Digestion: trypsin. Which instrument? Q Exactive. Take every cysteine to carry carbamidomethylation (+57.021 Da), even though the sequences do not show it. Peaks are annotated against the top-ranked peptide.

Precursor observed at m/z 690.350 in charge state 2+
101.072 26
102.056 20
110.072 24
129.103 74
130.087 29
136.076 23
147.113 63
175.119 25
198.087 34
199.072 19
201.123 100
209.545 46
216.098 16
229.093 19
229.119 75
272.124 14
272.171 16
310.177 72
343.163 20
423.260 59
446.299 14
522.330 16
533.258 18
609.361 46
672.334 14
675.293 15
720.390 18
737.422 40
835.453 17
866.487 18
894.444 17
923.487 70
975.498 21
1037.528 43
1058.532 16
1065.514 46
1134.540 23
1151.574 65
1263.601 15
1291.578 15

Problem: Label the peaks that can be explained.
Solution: 147.113 -> y(1)+ +K, 310.177 -> y(2)+ +Y, 423.260 -> y(3)+ +L, 522.330 -> y(4)+ +V, 609.361 -> y(5)+ +S, 737.422 -> y(6)+ +Q, 923.487 -> y(8)+ +GE, 1037.528 -> y(9)+ +N, 1151.574 -> y(10)+ +N, 229.119 -> b(2)+ +VE, 343.163 -> b(3)+ +N, 129.103 -> y(1)-H2O+, 130.087 -> y(1)-NH3+, 720.390 -> y(6)-NH3+, 1134.540 -> y(10)-NH3+, 201.123 -> a(2)+, 198.087 -> int. QS-H2O, 216.098 -> int. QS, 229.093 -> int. NN, 101.072 -> imm(Q), 102.056 -> imm(E), 136.076 -> imm(Y)

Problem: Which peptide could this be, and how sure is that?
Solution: VENNGEQSVLYK
Match probability: 90%
Other candidates: none in contention

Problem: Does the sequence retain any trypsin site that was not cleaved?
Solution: No, none.

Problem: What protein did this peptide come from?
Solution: SAG-related sequence SRS57 (TGGT1_308020, A0A125YU72), residues 154 to 165.